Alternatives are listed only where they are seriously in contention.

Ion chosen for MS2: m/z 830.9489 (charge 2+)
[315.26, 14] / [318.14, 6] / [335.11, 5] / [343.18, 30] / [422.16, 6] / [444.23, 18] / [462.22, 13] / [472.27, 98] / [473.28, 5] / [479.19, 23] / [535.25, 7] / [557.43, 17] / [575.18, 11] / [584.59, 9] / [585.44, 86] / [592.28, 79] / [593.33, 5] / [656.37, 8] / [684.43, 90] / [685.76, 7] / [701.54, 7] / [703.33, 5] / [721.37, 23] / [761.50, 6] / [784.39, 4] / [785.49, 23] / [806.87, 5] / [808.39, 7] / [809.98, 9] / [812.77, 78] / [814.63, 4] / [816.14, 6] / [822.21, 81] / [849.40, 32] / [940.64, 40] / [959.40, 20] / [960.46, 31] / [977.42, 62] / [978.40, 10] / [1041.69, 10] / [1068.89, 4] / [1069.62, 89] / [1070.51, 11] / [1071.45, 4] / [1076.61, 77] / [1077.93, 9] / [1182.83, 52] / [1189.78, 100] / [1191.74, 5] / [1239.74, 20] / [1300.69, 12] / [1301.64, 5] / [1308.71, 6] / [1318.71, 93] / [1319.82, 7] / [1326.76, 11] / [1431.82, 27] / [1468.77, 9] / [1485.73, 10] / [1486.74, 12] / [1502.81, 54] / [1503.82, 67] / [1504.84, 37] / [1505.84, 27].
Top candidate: (tmt)-LELVQQELGSC(cam)R (99%)
PTMs: a TMT 6/10/11-plex tag on the N-terminus and carbamidomethylation on C11
Molecular formula: C67[13C]4H122N19[15N]O23S
Source protein: AN1-type zinc finger protein 3 (ZFAND3, Q9H8U3)
Fragment matches: 315.26 = a1 | 318.14 = y2-NH3 | 335.11 = y2 | 343.18 = b1 | 422.16 = y3 | 444.23 = a2 | 462.22 = y4-NH3 | 472.27 = b2 | 473.28 = b2 iso1 | 479.19 = y4 | 557.43 = a3 | 585.44 = b3 | 592.28 = y5 | 593.33 = y5 iso1 | 656.37 = a4 | 684.43 = b4 | 703.33 = y6-H2O | 721.37 = y6 | 822.21 = parent-H2O(2+) | 849.40 = y7 | 940.64 = b6 | 959.40 = y8-H2O | 960.46 = y8-NH3 | 977.42 = y8 | 978.40 = y8 iso1 | 1069.62 = b7 | 1070.51 = b7 iso1 | 1076.61 = y9 | 1182.83 = b8 | 1189.78 = y10 | 1239.74 = b9 | 1300.69 = y11-H2O | 1308.71 = b10-H2O | 1318.71 = y11 | 1319.82 = y11 iso1 | 1326.76 = b10 | 1468.77 = b11-H2O | 1486.74 = b11

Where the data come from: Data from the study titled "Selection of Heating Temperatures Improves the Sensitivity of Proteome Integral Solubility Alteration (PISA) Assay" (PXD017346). Species sampled: Homo sapiens. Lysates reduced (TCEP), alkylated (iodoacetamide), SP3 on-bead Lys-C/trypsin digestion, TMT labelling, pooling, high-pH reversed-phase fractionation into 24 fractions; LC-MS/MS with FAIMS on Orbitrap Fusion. Sample conditions: material: cell line lysate. Digestion was done with trypsin. Mass spectrometer Orbitrap Fusion, fragmentation CID. Low-resolution MS/MS; allow 0.5 m/z on fragment masses.